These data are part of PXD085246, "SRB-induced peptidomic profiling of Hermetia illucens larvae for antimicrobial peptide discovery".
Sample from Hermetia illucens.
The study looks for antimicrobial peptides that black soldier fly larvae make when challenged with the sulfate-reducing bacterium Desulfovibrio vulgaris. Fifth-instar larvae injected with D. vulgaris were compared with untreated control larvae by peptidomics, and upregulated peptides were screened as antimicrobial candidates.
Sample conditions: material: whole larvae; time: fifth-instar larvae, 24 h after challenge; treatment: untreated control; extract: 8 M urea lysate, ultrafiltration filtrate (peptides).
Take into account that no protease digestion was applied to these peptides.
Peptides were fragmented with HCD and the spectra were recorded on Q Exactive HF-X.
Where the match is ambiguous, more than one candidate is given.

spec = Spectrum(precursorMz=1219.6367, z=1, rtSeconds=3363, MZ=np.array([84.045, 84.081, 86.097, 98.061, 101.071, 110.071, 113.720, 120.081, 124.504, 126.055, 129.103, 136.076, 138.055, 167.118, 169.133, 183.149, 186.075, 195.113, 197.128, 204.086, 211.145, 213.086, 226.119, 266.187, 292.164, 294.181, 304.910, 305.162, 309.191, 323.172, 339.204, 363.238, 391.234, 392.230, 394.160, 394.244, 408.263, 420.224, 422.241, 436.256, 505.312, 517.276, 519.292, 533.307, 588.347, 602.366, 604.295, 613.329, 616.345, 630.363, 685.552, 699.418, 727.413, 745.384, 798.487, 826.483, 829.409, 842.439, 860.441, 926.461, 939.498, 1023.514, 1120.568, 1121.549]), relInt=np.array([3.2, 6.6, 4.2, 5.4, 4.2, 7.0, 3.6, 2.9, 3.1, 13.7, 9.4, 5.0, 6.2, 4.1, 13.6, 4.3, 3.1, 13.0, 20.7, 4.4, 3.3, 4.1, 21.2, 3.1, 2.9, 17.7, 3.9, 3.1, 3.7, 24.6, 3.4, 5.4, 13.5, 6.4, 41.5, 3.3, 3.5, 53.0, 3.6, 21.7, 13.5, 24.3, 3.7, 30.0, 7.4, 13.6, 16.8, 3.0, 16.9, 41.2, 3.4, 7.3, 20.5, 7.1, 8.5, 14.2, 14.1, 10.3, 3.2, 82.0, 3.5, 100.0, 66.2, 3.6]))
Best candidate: VPPPPQPIPDY
P(correct): 0.99
Modified residues: none
Elemental formula: C59H86N12O16
Monoisotopic mass: 1218.6285 Da
Precursor error: +0.8 ppm
Intensity explained: 79%
Cleavages seen: 6 of 10
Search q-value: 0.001
Neutral mass: 1218.629 Da
Peaks accounted for: [(394.160, "y3"), (604.295, "y5"), (829.409, "y7"), (926.461, "y8"), (1023.514, "y9"), (1120.568, "y10"), (197.128, "b2"), (294.181, "b3"), (391.234, "b4"), (616.345, "b6"), (826.483, "b8"), (169.133, "a2"), (266.187, "a3"), (363.238, "a4"), (588.347, "a6"), (798.487, "a8"), (167.118, "internal PP-CO"), (183.149, "internal PI-CO"), (195.113, "internal PP"), (211.145, "internal PI"), (213.086, "internal PD"), (226.119, "internal PQ"), (292.164, "internal PPP"), (323.172, "internal PPQ"), (339.204, "internal QPI"), (420.224, "internal PPPQ"), (436.256, "internal PQPI"), (517.276, "internal PPPPQ"), (533.307, "internal PPQPI"), (630.363, "internal PPPQPI"), (84.045, "immonium Q-NH3"), (86.097, "immonium L/I"), (101.071, "immonium Q"), (136.076, "immonium Y")]